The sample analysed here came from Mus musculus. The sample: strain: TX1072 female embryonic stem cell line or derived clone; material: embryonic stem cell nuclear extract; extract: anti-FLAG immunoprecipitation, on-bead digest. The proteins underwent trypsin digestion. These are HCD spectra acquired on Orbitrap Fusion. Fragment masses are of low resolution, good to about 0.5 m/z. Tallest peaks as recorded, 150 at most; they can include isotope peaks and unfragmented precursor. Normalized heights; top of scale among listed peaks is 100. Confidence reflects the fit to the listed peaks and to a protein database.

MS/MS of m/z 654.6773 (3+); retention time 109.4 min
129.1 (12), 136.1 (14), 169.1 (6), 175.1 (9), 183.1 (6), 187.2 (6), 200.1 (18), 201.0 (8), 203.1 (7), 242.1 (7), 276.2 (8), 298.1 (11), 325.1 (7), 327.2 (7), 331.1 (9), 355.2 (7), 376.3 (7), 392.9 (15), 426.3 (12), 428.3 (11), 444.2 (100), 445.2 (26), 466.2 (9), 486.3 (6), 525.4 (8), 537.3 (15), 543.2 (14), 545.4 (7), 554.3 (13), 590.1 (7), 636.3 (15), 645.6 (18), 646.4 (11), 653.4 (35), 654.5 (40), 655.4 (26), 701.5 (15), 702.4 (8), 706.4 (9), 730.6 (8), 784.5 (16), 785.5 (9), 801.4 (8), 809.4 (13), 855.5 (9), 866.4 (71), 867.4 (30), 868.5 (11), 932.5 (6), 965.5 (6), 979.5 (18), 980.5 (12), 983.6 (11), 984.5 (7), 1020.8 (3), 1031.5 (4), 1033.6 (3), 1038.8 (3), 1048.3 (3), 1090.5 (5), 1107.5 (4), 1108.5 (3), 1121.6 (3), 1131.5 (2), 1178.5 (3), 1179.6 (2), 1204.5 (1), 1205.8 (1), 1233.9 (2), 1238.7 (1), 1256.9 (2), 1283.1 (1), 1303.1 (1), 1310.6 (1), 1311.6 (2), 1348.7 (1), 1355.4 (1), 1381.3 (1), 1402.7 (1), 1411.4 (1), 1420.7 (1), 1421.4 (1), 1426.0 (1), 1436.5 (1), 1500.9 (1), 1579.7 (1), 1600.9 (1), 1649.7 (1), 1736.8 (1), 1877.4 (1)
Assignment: QAGLLAVMAQLGCYVPAEK - 99%
Modifications: none
Elemental formula: C87H144N22O25S2
Precursor mass error: -0.7 ppm
Intensity explained: 65%
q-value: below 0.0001
Source protein: DNA mismatch repair protein Msh6 (Msh6, P54276)
Location: 1144-1162
Taxon: Mus musculus
Measured neutral mass: 1961.010 Da
Stretches of unproven order: Q1-A2, G3-L5, A6-V7, P16-A17, E18-K19
Peak annotations: y1-H2O (129.1); imm(Y) (136.1); b2-NH3 (183.1); b2 (200.1); b5²⁺ (242.1); y2 (276.2); b7²⁺ (327.2); b8²⁺ (392.9); y4-H2O (426.3); b9²⁺ (428.3); y4 (444.2); y4 iso1 (445.2); b5-NH3 (466.2); y5-H2O (525.4); b6-NH3 (537.3); y5 (543.2); y10-H2O²⁺ (545.4); b6 or y10²⁺ (554.3); b7-NH3 (636.3); b14-H2O²⁺ (701.5); y6 (706.4); b8 (784.5); b8 iso1 (785.5); y7 (809.4); b9 (855.5); y8 (866.4); y8 iso1 (867.4); b10-H2O (965.5); y9 (979.5); y9 iso1 (980.5); b10 (983.6); b10 iso1 (984.5); y10-NH3 (1090.5); y10 (1107.5); y10 iso1 (1108.5); y11 (1178.5); y11 iso1 (1179.6)